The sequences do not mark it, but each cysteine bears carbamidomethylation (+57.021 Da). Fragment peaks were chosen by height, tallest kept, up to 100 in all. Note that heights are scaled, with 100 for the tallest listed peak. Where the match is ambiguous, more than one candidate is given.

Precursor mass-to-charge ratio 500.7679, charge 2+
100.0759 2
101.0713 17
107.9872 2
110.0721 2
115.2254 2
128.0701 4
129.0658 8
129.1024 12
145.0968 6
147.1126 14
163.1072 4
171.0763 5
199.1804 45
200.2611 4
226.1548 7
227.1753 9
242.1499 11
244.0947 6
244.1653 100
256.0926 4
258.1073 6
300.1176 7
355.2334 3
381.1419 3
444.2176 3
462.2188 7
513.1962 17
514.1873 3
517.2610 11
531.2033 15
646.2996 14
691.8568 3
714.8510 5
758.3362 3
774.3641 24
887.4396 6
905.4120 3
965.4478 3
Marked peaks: 244.17 = y2, 199.18 = a2, 774.36 = y7, 101.07 = imm. Q, 147.11 = y1, 646.30 = y6, 129.10 = y1-H2O, 517.26 = y5, 242.15 = LQ internal, 227.18 = b2, 226.15 = y2-H2O, 258.11 = QE internal, 887.44 = y8, 355.23 = b3
Proposed sequence: ILQEGTDPK
Chance of being right: 99%
Competing matches: none in contention
Calculated mass: 999.5237 Da; Intensity explained: 70%; Bond coverage: 6 of 8; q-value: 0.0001; Protein match: Trifunctional enzyme subunit alpha, mitochondrial (hadhab, A3KMH5); Protein's organism: Danio rerio; Observed mass: 999.521 Da; Order taken from the database: G5-D7

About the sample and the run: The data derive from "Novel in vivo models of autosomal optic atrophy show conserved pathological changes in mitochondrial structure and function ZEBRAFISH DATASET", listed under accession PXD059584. Material from Danio rerio was analysed. Conditions of this sample: material: larval heads. The proteins underwent trypsin digestion. Instrument: Q Exactive. These are deconvoluted peaks, so an ion of higher charge, the precursor included, can appear at its 1+ m/z.